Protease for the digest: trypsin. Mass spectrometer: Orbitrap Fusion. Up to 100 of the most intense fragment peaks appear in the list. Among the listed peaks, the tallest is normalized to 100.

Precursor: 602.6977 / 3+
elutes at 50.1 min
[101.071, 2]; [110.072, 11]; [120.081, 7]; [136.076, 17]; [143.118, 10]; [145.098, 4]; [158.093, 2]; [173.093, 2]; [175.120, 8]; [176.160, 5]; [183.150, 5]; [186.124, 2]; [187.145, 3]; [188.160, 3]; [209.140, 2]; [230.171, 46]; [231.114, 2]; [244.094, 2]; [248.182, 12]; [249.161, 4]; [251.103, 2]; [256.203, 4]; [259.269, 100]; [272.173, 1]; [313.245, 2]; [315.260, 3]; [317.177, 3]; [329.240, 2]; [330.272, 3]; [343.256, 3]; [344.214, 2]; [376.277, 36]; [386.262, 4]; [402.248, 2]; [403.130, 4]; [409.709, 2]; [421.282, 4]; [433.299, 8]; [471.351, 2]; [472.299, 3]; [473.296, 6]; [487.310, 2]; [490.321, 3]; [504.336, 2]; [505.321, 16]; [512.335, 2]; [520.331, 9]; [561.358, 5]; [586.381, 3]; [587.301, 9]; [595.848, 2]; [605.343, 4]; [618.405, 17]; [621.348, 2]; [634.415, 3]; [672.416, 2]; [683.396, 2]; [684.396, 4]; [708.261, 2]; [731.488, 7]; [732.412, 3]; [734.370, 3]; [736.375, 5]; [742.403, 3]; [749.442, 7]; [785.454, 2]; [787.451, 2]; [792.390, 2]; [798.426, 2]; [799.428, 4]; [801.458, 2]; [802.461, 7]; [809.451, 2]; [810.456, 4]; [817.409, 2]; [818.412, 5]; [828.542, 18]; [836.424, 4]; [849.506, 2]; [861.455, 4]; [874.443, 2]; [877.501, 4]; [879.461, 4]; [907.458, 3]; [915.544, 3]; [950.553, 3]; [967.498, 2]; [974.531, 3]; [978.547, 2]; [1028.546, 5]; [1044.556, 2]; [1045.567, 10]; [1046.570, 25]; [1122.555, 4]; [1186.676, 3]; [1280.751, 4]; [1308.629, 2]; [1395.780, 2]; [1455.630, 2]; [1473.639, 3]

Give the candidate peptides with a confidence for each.
YLK[+229.1629]DQTPLLEK[+229.1629] - 0.99

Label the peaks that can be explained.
{"376.28": "y1", "505.32": "y2", "618.41": "y3", "731.49": "y4", "828.54": "y5", "634.42": "b3", "749.44": "b4", "877.50": "b5", "978.55": "b6", "487.31": "y2-H2O", "732.41": "b4-NH3", "249.16": "a2", "849.51": "a5", "950.55": "a6", "586.38": "internal-LK[+229.1629]D", "101.07": "Imm-Q", "136.08": "Imm-Y", "230.17": "tag ion"}

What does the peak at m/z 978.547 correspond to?
The ion b6 accounts for m/z 978.547: the first 6 residues (YLKDQT), charge 1+.